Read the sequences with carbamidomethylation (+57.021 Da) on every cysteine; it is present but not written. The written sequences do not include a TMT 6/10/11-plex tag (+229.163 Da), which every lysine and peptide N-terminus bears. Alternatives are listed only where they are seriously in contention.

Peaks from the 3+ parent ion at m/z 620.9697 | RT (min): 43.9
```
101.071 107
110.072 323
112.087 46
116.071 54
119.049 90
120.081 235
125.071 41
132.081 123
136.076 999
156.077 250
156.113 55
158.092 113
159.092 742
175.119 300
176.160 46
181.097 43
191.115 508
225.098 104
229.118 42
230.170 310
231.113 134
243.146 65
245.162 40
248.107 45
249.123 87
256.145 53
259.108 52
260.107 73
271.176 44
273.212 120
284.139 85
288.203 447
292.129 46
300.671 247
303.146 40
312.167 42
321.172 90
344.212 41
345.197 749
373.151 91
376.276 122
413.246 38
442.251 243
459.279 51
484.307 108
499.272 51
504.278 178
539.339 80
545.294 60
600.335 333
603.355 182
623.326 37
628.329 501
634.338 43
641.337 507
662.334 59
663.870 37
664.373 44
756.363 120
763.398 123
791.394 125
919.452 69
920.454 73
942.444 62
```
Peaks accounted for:
136.076,imm(Y)
345.197,b1
159.092,imm(W)
641.337,y5
628.329,b3
288.203,y2
600.335,a3
110.072,imm(H)
230.170,tag ion
175.119,y1
442.251,b2
504.278,y4
791.394,b4
763.398,a4
756.363,y6
158.092,y1-NH3
101.071,imm(Q)
225.098,int(HS)
321.172,y5++
284.139,int(PW)
920.454,b5 isotope
919.452,b5
942.444,y7
256.145,int(PW-CO)
292.129,int(YQ)
112.087,imm(R-NH3)
271.176,y2-NH3
312.167,y5-H2O++
623.326,y5-H2O
Peptide: DPWYQWDHSELR, firm
Mods: only the fixed ones; Chemical formula: C83[13C]4H118N21[15N]O24; Intensity explained: 67%; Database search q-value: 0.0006; Measured neutral mass: 1859.887 Da; Residues the ladder does not order: S9-E10

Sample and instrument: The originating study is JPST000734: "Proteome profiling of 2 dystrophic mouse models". The sample was prepared from Mus musculus. Experimental condition: strain: C57BL/6 background; material: tibialis anterior muscle; health: mixed: healthy and Duchenne muscular dystrophy models; time: 80 weeks of age; multiplexed genotypes: wild type, mdx, mdx52 (3 mice each); fraction: IEF fraction 32. Cleavage enzyme: trypsin. Precursors were fragmented using HCD; instrument: Q Exactive.